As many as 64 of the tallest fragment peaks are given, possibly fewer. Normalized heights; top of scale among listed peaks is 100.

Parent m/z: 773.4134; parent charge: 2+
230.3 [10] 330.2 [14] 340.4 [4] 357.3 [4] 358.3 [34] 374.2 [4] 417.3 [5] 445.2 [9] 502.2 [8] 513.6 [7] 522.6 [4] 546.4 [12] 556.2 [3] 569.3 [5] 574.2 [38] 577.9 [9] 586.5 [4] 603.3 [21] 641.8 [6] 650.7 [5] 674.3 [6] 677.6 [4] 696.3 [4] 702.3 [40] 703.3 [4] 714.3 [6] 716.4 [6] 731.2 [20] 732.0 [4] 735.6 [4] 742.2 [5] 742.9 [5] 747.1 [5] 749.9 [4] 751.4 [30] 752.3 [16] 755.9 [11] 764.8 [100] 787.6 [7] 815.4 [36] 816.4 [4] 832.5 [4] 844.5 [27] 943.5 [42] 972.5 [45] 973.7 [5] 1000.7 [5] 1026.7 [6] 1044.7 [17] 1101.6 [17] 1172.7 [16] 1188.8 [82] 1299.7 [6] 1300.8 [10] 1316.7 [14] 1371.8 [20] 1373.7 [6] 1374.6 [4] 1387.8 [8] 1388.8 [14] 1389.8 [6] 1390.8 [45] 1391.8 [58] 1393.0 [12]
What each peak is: 374.2 = y3, 502.2 = y4, 603.3 = y5, 731.2 = y6, 844.5 = y7, 972.5 = y8, 1101.6 = y9, 1188.8 = y10, 358.3 = b1, 445.2 = b2, 574.2 = b3, 702.3 = b4, 815.4 = b5, 943.5 = b6, 1044.7 = b7, 1172.7 = b8, 1300.8 = b9, 1371.8 = b10, 714.3 = y6-NH3, 556.2 = b3-H2O, 1026.7 = b7-H2O, 330.2 = a1, 417.3 = a2, 546.4 = a3, 674.3 = a4, 787.6 = a5, 764.8 = precursor-H2O++, 703.3 = b4 isotope, 816.4 = b5 isotope, 973.7 = y8 isotope
Proposed peptide: (+229.16)-QSEQLQTQQAR
Confidence: 0.99
Lower-ranked matches: none
Molecular formula: C60[13C]4H109N20[15N]O23
Monoisotopic mass: 1544.8110 Da
Precursor error: +0.8 ppm
Cleavages seen: 10 of 10
Protein: DDB1- and CUL4-associated factor 13 (PAPYR_241, A0ABQ8V1Q6)
Position in protein: 151-161
Observed mass: 1544.812 Da
Residues whose order the peaks leave open: none

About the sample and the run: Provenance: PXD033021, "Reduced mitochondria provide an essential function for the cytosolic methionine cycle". Sample origin: Paratrimastix pyriformis. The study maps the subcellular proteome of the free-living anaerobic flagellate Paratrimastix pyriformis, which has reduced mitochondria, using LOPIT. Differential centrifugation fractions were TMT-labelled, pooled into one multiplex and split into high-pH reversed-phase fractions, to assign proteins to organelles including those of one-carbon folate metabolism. The sample: material: cells; tmt channels: differential centrifugation subcellular fractions (LOPIT). Digestion: trypsin. Setup: Orbitrap Fusion, CID. Expect fragment mass errors of up to 0.5 m/z.